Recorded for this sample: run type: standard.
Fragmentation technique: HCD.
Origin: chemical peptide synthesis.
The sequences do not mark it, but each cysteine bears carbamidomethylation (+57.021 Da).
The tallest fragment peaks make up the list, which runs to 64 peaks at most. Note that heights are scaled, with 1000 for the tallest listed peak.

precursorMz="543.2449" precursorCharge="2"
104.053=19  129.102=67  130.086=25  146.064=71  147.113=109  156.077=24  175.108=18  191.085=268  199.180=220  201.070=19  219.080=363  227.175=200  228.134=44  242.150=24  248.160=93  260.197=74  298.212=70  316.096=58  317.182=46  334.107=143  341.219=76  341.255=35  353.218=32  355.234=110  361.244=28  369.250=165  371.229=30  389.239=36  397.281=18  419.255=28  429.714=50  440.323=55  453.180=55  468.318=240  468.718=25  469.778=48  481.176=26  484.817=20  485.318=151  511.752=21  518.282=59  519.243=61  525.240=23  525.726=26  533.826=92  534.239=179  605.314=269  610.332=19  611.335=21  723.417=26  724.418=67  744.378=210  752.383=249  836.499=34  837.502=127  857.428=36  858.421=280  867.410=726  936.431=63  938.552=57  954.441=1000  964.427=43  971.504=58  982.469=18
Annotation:
954.441 y8+
867.410 y7+
219.080 b2+
605.314 y5+
191.085 a2+
752.383 y6+
534.239 prec-H2O++
334.107 b3+
147.113 y1+
260.197 y2+
129.102 y1-H2O+
936.431 y8-H2O+
518.282 y4+
316.096 b3-H2O+
453.180 a4+
389.239 y3+
371.229 y3-H2O+
481.176 b4+
468.718 y8-H2O++
130.086 y1-NH3+
104.053 imm. M
201.070 b2-H2O+
Match: MSDFSEELK (confidence 0.99)
Modifications: none | Chemical formula: C46H72N10O18S | Monoisotopic mass: 1084.4747 Da | Mass error: +0.5 ppm | Bonds covered: 8 of 8 | Neutral mass: 1084.475 Da